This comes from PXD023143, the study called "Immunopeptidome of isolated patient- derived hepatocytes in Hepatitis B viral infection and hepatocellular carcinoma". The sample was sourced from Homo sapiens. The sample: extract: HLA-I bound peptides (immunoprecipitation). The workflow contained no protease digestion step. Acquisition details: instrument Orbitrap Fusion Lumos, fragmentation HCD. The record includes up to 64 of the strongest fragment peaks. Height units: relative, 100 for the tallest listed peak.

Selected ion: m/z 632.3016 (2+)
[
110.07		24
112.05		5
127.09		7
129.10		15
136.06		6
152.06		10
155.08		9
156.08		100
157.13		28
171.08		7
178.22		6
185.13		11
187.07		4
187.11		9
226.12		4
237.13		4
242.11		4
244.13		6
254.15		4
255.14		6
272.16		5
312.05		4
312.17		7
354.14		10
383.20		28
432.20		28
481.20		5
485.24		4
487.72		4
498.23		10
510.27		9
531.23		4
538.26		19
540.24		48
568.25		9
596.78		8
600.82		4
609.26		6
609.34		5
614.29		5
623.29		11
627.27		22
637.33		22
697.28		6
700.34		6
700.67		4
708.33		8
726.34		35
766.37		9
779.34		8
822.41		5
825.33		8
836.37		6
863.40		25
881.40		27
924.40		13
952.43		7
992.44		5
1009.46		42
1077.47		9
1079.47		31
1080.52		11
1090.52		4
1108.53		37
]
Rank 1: AISEHVEDAGVH - 0.99
Formula: C53H82N16O20 | Mass error: -0.4 ppm | Matched intensity: 78% | Backbone bonds with an ion: 11 of 11 | Protein match: Carbamoyl-phosphate synthase [ammonia], mitochondrial (CPS1, P31327)
Annotation:
[
110.07		24 H immonium
112.05		5 unassigned
127.09		7 unassigned
129.10		15 unassigned
136.06		6 unassigned
152.06		10 unassigned
155.08		9 unassigned
156.08		100 y1
157.13		28 a2
171.08		7 unassigned
178.22		6 unassigned
185.13		11 b2
187.07		4 internal-DA
187.11		9 unassigned
226.12		4 unassigned
237.13		4 y2-H2O
242.11		4 unassigned
244.13		6 unassigned
254.15		4 b3-H2O
255.14		6 y2
272.16		5 b3
312.05		4 unassigned
312.17		7 y3
354.14		10 internal-SEH
383.20		28 y4
432.20		28 y8²⁺
481.20		5 internal-HVED
485.24		4 unassigned
487.72		4 y9-H2O²⁺
498.23		10 y5
510.27		9 a5
531.23		4 y10-H2O²⁺
538.26		19 b5
540.24		48 y10²⁺
568.25		9 unassigned
596.78		8 y11²⁺
600.82		4 unassigned
609.26		6 y6-H2O
609.34		5 a6
614.29		5 unassigned
623.29		11 precursor-H2O²⁺
627.27		22 y6
637.33		22 b6
697.28		6 unassigned
700.34		6 unassigned
700.67		4 unassigned
708.33		8 y7-H2O
726.34		35 y7
766.37		9 b7
779.34		8 unassigned
822.41		5 unassigned
825.33		8 unassigned
836.37		6 unassigned
863.40		25 y8
881.40		27 b8
924.40		13 unassigned
952.43		7 b9
992.44		5 y9
1009.46		42 b10
1077.47		9 unassigned
1079.47		31 y10
1080.52		11 unassigned
1090.52		4 b11-H2O
1108.53		37 b11
]